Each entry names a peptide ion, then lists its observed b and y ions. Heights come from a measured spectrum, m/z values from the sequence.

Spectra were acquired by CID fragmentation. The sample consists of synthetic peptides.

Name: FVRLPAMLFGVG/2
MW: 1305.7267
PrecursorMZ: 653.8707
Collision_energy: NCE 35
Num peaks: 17
379.198 30 y_4
403.245 10 b_3
464.775 10 b_8^2
492.282 20 y_5
516.329 20 b_4
538.310 50 b_9^2
566.820 290 b_10^2
580.336 20 y_11^2
616.355 999 b_11^2
623.322 20 y_6
684.419 10 b_6
791.412 20 y_8
815.460 40 b_7
904.496 10 y_9
928.544 80 b_8
1075.612 50 b_9
1132.634 50 b_10

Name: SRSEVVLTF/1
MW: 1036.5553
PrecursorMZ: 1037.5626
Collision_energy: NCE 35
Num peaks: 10
331.172 38 b_3
460.215 807 b_4
479.286 38 y_4
559.283 461 b_5
578.355 77 y_5
658.352 692 b_6
771.436 730 b_7
794.429 38 y_7
872.484 999 b_8
950.531 115 y_8

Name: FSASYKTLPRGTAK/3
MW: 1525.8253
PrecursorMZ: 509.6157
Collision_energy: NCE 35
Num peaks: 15
235.108 60 b_2
315.190 10 y_6^2
371.732 20 y_7^2
422.256 50 y_8^2
486.303 90 y_9^2
498.263 100 b_9^2
567.835 140 y_10^2
611.351 250 y_11^2
629.373 100 y_6
646.870 999 y_12^2
655.349 20 b_12^2
690.386 370 y_13^2
690.867 470 b_13^2
742.457 30 y_7
843.505 60 y_8

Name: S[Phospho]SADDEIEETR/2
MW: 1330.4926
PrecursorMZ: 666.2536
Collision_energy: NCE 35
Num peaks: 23
255.038 80 b_2
276.167 330 y_2
324.172 20 y_5^2
326.075 30 b_3
388.693 30 y_6^2
405.209 460 y_3
441.102 70 b_4
446.206 100 y_7^2
503.720 70 y_8^2
534.252 999 y_4
539.238 100 y_9^2
556.129 200 b_5
582.754 150 y_10^2
647.336 659 y_5
685.171 100 b_6
776.378 330 y_6
798.255 50 b_7
891.405 170 y_7
927.298 90 b_8
1006.432 110 y_8
1056.340 120 b_9
1077.469 170 y_9
1157.388 70 b_10

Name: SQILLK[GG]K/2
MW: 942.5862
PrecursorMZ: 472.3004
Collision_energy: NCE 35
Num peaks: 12
147.113 30 y_1
216.098 759 b_2
329.182 390 b_3
364.755 20 y_5^2
389.251 240 y_2
428.784 20 y_6^2
442.266 180 b_4
502.335 480 y_3
555.350 90 b_5
615.419 809 y_4
728.503 999 y_5
797.488 90 b_6

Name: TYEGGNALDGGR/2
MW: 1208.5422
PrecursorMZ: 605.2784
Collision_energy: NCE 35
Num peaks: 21
232.140 20 y_2
265.118 370 b_2
289.162 170 y_3
394.161 170 b_3
404.189 350 y_4
451.182 70 b_4
473.223 200 y_10^2
508.204 20 b_5
517.273 320 y_5
554.755 70 y_11^2
588.310 310 y_6
622.247 20 b_6
693.284 50 b_7
702.353 80 y_7
759.374 170 y_8
806.368 70 b_8
816.396 729 y_9
921.395 120 b_9
945.438 999 y_10
978.416 10 b_10
1035.438 20 b_11